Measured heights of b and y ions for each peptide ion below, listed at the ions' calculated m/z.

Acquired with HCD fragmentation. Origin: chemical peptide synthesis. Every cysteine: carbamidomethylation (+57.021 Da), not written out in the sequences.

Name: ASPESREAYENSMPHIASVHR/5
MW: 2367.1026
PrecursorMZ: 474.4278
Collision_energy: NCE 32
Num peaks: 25
156.593 5 y2^2
159.076 38 b2
175.119 31 y1
206.127 2 y3^2
273.824 2 y7^3
285.161 2 y5^2
306.175 17 y8^3
312.178 20 y2
341.703 4 y6^2
410.233 43 y7^2
458.759 100 y8^2
498.278 26 y4
524.279 8 y9^2
567.795 14 y10^2
569.315 84 y5
624.817 12 y11^2
653.295 2 b18^3
661.987 13 y17^3
682.399 61 y6
689.338 6 y12^2
705.001 21 y18^3
737.352 6 y19^3
806.388 3 y14^2
819.458 14 y7
916.511 23 y8

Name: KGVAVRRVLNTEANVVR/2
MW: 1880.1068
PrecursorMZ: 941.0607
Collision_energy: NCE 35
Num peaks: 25
175.119 100 y1
274.187 15 y2
356.229 10 b4
373.256 8 y3
455.298 10 b5
558.336 72 y5
611.399 33 b6
635.865 7 y11^2
662.396 15 b12^2
687.378 10 y6
713.916 16 y12^2
754.936 30 b14^2
767.500 9 b7
788.426 13 y7
804.471 21 b15^2
848.502 7 y15^2
854.005 47 b16^2
877.013 6 y16^2
979.652 7 b9
1015.553 18 y9
1093.695 10 b10
1114.621 36 y10
1270.723 21 y11
1323.786 12 b12
1707.002 9 b16

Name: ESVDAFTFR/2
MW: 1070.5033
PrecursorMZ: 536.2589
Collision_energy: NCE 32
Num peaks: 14
175.119 14 y1
217.082 13 b2
285.655 1 y4^2
316.150 1 b3
322.187 12 y2
378.687 1 y6^2
423.235 43 y3
431.177 1 b4
502.214 1 b5
570.303 63 y4
641.341 64 y5
756.367 100 y6
855.436 22 y7
942.468 6 y8

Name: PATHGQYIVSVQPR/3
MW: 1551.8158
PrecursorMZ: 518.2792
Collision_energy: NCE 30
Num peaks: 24
169.097 4 b2
175.119 5 y1
250.153 2 y4^2
272.172 11 y2
293.669 1 y5^2
296.646 20 b6^2
343.203 5 y6^2
378.177 48 b7^2
400.230 15 y3
407.204 3 b4
434.719 12 b8^2
464.225 2 b5
484.253 4 b9^2
499.299 20 y4
527.769 3 b10^2
586.331 100 y5
592.284 19 b6
685.399 96 y6
728.389 5 y13^2
755.347 56 b7
798.483 10 y7
868.431 21 b8
961.547 4 y8
967.500 2 b9

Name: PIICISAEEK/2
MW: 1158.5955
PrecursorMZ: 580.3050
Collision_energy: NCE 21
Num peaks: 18
147.113 5 y1
211.144 59 b2
276.155 14 y2
324.228 20 b3
405.198 3 y3
475.237 9 y8^2
476.235 5 y4
484.259 9 b4
531.779 1 y9^2
563.267 18 y5
597.343 10 b5
676.351 10 y6
684.375 4 b6
836.382 41 y7
884.455 12 b8
949.466 100 y8
1013.497 4 b9
1062.550 8 y9

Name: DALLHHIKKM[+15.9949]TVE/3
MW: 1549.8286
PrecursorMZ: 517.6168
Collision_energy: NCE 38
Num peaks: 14
148.060 100 y1
187.071 49 b2
247.129 20 y2
300.155 22 b3
432.747 4 y7^2
464.772 7 b8^2
550.298 8 b5
569.805 9 y9^2
626.348 8 y10^2
682.890 9 y11^2
718.408 5 y12^2
751.402 9 y6
864.486 7 y7
1001.545 7 y8

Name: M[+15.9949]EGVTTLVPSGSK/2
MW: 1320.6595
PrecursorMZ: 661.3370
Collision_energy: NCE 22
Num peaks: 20
147.113 1 y1
234.145 1 y2
277.085 28 b2
291.166 2 y3
334.107 15 b3
378.198 2 y4
433.175 49 b4
445.253 1 y9^2
475.251 100 y5
534.223 12 b5
574.320 25 y6
635.271 5 b6
687.404 16 y7
748.355 11 b7
788.451 26 y8
847.423 32 b8
889.499 92 y9
988.567 12 y10
1045.589 38 y11
1174.631 4 y12

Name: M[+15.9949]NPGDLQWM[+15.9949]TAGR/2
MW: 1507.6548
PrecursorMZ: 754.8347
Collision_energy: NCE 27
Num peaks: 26
175.119 1 y1
232.140 6 y2
262.086 36 b2
303.178 4 y3
359.138 3 b3
404.225 8 y4
416.160 2 b4
531.187 6 b5
551.261 8 y5
575.769 1 y10^2
624.296 100 y11^2
644.271 4 b6
681.317 2 y12^2
737.340 18 y6
772.329 3 b7
865.398 13 y7
958.409 1 b8
978.483 9 y8
1093.510 4 y9
1105.444 1 b9
1150.531 7 y10
1206.492 1 b10
1247.584 35 y11
1277.529 1 b11
1334.550 1 b12
1361.627 1 y12

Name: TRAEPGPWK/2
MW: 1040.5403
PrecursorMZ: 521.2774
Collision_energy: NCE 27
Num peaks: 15
147.113 64 y1
258.156 5 b2
306.659 3 b6^2
333.192 5 y2
355.185 26 b7^2
430.245 18 y3
448.225 8 b8^2
458.236 100 b4
487.266 5 y4
555.289 9 b5
584.319 81 y5
612.310 60 b6
709.363 11 b7
784.399 11 y7
895.442 54 b8